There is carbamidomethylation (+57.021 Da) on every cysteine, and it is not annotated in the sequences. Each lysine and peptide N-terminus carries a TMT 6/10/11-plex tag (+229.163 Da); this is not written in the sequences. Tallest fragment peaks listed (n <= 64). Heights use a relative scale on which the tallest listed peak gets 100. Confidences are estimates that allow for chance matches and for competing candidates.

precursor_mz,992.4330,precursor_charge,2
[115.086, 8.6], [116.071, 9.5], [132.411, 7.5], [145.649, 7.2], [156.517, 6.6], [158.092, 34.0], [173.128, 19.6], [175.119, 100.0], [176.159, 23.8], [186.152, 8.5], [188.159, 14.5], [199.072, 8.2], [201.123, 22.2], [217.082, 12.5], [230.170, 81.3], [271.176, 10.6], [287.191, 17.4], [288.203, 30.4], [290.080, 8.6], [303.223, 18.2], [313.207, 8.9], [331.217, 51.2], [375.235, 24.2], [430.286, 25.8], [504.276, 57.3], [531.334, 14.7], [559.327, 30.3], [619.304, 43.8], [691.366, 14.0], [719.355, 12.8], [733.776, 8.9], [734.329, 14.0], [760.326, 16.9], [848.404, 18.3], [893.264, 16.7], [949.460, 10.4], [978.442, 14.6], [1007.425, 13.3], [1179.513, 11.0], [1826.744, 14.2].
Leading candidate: TVECEEGSEDDESLR
Estimated confidence: 99%
Chemical formula: C75[13C]4H127N20[15N]O36S | Calculated mass: 1982.8578 Da | Precursor mass error: -3.2 ppm | Backbone bonds with an ion: 12 of 14 | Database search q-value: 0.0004 | Protein match: Cleavage and polyadenylation specificity factor subunit 3 (CPSF3, Q9UKF6) | Position in protein: 652-666
Ions assigned:
  158.092 y1-NH3
  173.128 SL-CO internal
  175.119 y1
  199.072 SE-H2O internal
  201.123 SL internal
  217.082 SE internal
  230.170 tag ion
  271.176 y2-NH3
  288.203 y2
  290.080 EC internal
  303.223 a1
  331.217 b1
  375.235 y3
  430.286 b2
  504.276 y4
  531.334 a3
  559.327 b3
  619.304 y5
  691.366 a4
  719.355 b4
  734.329 y6
  848.404 b5
  1007.425 y9

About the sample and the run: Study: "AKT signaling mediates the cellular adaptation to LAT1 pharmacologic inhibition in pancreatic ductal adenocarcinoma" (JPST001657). In terms of species, the sample is from Homo sapiens. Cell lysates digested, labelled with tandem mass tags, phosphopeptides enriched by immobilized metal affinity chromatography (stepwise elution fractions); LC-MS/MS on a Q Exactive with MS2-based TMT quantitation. Sample details: strain: MIA PaCa-2; material: cells. Protease: trypsin. The mass spectrometer was Q Exactive.